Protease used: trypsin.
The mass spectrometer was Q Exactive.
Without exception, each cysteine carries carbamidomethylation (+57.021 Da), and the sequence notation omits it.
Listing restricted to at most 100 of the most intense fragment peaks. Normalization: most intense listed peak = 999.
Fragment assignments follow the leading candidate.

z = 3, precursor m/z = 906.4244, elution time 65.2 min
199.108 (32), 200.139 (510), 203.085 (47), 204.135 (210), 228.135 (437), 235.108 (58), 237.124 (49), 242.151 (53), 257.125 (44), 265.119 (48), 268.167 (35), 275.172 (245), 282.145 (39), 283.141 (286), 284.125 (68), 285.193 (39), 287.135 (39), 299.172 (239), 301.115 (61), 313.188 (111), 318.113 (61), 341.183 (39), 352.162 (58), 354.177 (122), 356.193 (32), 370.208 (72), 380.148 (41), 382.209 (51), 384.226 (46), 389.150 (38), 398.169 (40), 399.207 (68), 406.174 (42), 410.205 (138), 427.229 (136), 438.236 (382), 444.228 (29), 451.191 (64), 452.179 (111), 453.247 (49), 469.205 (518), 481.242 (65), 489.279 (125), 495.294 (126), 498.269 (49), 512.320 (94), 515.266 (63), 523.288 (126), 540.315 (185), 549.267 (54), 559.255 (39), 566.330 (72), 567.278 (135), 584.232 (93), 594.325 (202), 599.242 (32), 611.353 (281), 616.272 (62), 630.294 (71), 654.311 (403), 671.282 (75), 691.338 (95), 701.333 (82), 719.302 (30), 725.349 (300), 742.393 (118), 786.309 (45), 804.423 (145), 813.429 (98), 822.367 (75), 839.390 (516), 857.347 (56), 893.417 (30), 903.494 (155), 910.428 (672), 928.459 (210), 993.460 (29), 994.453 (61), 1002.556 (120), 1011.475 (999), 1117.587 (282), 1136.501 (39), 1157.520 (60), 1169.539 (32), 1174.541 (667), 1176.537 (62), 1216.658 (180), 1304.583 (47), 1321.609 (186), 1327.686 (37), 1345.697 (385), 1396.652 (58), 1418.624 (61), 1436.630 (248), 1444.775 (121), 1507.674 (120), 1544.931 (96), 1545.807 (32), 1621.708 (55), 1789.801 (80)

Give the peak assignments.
{"204.135": "y2", "275.172": "y3", "438.236": "y4", "567.278": "y5", "654.311": "y6", "725.349": "y7", "839.390": "y8", "910.428": "y9", "1011.475": "y10", "1174.541": "y11", "1321.609": "y12", "1436.630": "y13", "1507.674": "y14", "1621.708": "y15", "1789.801": "y17", "228.135": "b2", "299.172": "b3", "370.208": "b4", "427.229": "b5", "540.315": "b6", "611.353": "b7", "742.393": "b8", "813.429": "b9", "928.459": "b10", "1396.652": "b15", "549.267": "y5-18", "822.367": "y8-17", "993.460": "y10-18", "994.453": "y10-17", "1157.520": "y11-17", "1304.583": "y12-17", "1418.624": "y13-18", "282.145": "b3-17", "410.205": "b5-17", "523.288": "b6-17", "594.325": "b7-17", "200.139": "a2", "512.320": "a6", "203.085": "internal AM", "235.108": "internal YA", "237.124": "internal YT-28", "242.151": "internal AGL", "257.125": "internal ANA", "265.119": "internal YT", "283.141": "internal PAN", "284.125": "internal ADP", "287.135": "internal TAN", "301.115": "internal NAD", "313.188": "internal IAAG", "318.113": "internal MAD", "354.177": "internal PANA", "380.148": "internal SEY", "389.150": "internal AMAD", "398.169": "internal DPAN", "469.205": "internal PANAD", "616.272": "internal PANADF"}

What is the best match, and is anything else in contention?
{"NIAAGLAMADPANADFYTANASEYAGK": "99%"}

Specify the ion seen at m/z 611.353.
The ion b7 accounts for m/z 611.353: the first 7 residues (NIAAGLA), charge 1+.

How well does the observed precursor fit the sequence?
Theory gives m/z 906.4219; the error is then +2.7 ppm.